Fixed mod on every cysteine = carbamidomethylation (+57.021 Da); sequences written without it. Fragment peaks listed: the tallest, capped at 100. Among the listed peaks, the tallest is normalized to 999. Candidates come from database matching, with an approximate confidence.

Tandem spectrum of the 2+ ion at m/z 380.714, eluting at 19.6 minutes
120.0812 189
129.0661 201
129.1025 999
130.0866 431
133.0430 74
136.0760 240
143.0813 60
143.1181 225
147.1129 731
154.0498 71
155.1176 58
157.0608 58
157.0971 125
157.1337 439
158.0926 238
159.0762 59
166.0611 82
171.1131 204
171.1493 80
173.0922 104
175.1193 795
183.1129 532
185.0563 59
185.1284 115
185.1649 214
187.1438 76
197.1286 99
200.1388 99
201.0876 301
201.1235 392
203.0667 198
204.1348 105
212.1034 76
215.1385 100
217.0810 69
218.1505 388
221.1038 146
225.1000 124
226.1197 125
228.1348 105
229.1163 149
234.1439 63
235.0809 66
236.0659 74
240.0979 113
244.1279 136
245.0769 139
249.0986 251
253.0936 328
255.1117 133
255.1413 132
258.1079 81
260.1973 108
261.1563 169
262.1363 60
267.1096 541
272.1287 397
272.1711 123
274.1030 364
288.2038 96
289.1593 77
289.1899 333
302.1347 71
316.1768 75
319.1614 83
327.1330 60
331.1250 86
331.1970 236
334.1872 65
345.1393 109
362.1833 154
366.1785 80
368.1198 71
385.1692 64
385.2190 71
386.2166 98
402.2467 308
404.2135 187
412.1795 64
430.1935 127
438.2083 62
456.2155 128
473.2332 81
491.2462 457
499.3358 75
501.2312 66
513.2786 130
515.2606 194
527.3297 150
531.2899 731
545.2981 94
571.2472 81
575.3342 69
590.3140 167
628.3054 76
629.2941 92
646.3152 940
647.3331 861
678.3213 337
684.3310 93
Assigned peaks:
m/z 147.11: y1
m/z 218.15: y2
m/z 289.19: y3
m/z 404.21: y4
m/z 491.25: y5
m/z 590.31: y6
m/z 647.33: y7
m/z 171.11: b2
m/z 129.10: y1-H2O
m/z 130.09: y1-NH3
m/z 200.14: y2-H2O
m/z 201.12: y2-NH3
m/z 473.23: y5-H2O
m/z 143.12: a2
m/z 226.12: internal GVS-H2O
m/z 244.13: internal GVS
m/z 258.11: internal DAA
m/z 274.10: internal SDA
m/z 302.13: internal VSD
m/z 345.14: internal SDAA
Peptide call: LGVSDAAK
Certainty: 99%
Chemical formula: C32H57N9O12
Calculated mass: 759.4127 Da
Matched intensity: 33%
Cleavages seen: 7 of 7
Species: Proteus mirabilis
Neutral mass: 759.413 Da
Residues the ladder does not order: none
Likely also present: VIDHYENPR (3+, m/z 381.52): y1 175.12, y2 272.17, y3 386.22, y4 515.26, b5 628.31, y5 678.32

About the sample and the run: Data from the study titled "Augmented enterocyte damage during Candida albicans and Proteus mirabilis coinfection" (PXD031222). Species in the dataset: Candida albicans and Proteus mirabilis HI4320. The protein sample was treated with trypsin for digestion. Source instrument: Q Exactive HF.